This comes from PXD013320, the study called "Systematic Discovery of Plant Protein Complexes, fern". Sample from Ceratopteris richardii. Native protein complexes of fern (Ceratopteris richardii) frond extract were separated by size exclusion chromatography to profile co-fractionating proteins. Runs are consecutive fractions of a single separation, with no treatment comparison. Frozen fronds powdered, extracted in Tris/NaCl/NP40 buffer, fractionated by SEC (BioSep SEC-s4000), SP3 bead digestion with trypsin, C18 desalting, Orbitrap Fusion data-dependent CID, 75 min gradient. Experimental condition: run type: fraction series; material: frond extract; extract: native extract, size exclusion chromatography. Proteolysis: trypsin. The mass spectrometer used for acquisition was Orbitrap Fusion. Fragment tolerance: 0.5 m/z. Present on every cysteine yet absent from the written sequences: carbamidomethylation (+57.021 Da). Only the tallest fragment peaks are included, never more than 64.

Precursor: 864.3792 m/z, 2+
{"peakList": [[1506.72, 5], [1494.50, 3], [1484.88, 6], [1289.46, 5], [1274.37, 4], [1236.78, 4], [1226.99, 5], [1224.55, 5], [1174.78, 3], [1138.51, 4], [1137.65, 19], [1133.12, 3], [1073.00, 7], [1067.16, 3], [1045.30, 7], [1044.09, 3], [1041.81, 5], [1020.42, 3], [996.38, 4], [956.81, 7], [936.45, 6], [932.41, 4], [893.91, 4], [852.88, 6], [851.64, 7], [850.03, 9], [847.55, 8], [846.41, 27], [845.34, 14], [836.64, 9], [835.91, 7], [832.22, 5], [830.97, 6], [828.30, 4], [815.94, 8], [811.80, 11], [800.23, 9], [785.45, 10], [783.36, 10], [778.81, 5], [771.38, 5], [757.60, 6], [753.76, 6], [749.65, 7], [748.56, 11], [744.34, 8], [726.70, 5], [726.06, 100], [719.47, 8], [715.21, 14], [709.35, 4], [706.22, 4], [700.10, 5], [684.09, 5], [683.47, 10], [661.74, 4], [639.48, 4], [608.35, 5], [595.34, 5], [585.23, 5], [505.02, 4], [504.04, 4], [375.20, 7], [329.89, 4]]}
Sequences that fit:
1) YNPESPEEVANAAEAH	40%
Precursor neutral mass: 1726.744 Da
Peaks accounted for:
| m/z | ion |
|---|---|
| 375.20 | b3 |
| 595.34 | y6-NH3 |
| 683.47 | y7 |
| 726.06 | y14++ |
| 800.23 | b7-NH3 |
| 1137.65 | y11 |
| 1138.51 | y11 13C |
| 1224.55 | y12 |